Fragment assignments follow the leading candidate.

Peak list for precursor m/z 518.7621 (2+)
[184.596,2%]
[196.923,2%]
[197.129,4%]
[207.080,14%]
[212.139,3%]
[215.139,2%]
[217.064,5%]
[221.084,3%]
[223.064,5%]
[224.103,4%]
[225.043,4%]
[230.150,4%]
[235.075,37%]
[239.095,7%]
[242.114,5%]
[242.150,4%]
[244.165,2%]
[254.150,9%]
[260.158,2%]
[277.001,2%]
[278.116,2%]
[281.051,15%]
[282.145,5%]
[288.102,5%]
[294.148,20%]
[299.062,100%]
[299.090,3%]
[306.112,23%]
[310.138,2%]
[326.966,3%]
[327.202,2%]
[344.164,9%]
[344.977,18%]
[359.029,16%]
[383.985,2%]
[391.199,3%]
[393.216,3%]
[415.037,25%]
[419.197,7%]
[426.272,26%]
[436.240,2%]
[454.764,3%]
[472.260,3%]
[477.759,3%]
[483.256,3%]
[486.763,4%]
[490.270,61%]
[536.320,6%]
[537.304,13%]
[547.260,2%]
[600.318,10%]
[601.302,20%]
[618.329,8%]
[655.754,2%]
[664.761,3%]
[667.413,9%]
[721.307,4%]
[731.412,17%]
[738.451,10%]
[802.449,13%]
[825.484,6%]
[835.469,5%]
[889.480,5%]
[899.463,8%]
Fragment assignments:
| m/z | ion |
|---|---|
| 490.270 | y(4) |
| 235.075 | b(2) |
| 426.272 | y(4)-CH4SO |
| 306.112 | b(3) |
| 294.148 | y(2) |
| 601.302 | y(5)-NH3 |
| 731.412 | y(6) |
| 207.080 | a(2) |
| 802.449 | y(7) |
| 738.451 | y(7)-CH4SO |
| 667.413 | y(6)-CH4SO |
| 344.164 | PVM[Oxidation] internal |
| 618.329 | y(5) |
| 419.197 | b(4) |
| 825.484 | y(8)-CH4SO |
| 889.480 | y(8) |
| 288.102 | b(3)-H2O |
| 242.114 | b(3)-CH4SO |
| 217.064 | b(2)-H2O |
| 230.150 | y(2)-CH4SO |
| 486.763 | precursor-CH4SO++ |
| 472.260 | y(4)-H2O |
| 391.199 | a(4) |
| 393.216 | y(3) |
| 483.256 | b(5)-CH4SO |
| 278.116 | a(3) |
| 436.240 | y(8)-H2O++ |
| 547.260 | b(5) |
Best candidate: M[Oxidation]SALQPVM[Oxidation]K
Estimated probability: 99%
Mods: oxidation on M1 and oxidation on M8
Theoretical neutral mass: 1035.5093 Da
Matched intensity: 52%
Cleavages seen: 7 of 8
Protein: Membrane protein insertase YidC (yidC, Q8KGG2)
Residues: 396-404
Neutral mass: 1035.510 Da

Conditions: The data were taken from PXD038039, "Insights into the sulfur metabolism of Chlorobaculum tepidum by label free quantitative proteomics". Species sampled: Chlorobaculum tepidum TLS. Sample details: material: extracellular sulfur globules; time: 40 hours post incubation. Cleavage enzyme: trypsin. The experiment used HCD for fragmentation.